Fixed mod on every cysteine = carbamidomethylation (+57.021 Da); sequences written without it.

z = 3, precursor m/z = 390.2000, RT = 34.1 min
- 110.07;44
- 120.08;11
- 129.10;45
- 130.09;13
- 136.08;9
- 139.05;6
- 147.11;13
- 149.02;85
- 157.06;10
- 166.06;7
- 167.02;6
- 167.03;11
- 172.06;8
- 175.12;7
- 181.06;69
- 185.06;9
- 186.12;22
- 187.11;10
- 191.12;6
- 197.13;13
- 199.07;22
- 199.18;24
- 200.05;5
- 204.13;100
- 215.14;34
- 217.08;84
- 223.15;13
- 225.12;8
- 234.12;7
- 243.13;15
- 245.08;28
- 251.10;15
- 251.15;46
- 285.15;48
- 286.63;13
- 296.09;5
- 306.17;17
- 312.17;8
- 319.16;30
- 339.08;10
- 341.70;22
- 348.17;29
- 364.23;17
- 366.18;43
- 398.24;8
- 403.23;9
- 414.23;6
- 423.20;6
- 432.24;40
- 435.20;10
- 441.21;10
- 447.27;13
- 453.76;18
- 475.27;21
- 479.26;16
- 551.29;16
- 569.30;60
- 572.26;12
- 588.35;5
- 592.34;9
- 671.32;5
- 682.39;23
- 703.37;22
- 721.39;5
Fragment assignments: 147.11 [y1 +K], 204.13 [y2 +G], 319.16 [y3 +D], 432.24 [y4 +L], 569.30 [y5 +H], 285.15 [y5(2+)], 682.39 [y6 +I], 341.70 [y6(2+)], 398.24 [y7(2+) +L], 245.08 [b2 +DE], 129.10 [y1-18], 130.09 [y1-17], 186.12 [y2-18], 187.11 [y2-17], 414.23 [y4-18], 551.29 [y5-18], 453.76 [y8-18(2+)], 217.08 [a2], 215.14 [int(EL-28)], 223.15 [int(IH-28)], 225.12 [int(EL-18)], 243.13 [int(EL)], 251.15 [int(IH)], 364.23 [int(LIH)], 366.18 [int(HLD)], 423.20 [int(HLDG)], 479.26 [int(IHLD)], 110.07 [Imm-H]
Plausible peptides: {"DEELIHLDGK": "99%"}
Modifications: none
Chemical formula: C50H81N13O19
Calculated mass: 1167.5772 Da
Precursor error: +0.9 ppm
Share of listed intensity explained: 61%
Bonds covered: 8 of 9
Protein match: Extracellular matrix organizing protein FRAS1 (FRAS1, Q86XX4)
Residues: 328-337

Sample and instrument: This one is from Homo sapiens. Digest: trypsin. Fragmentation by HCD.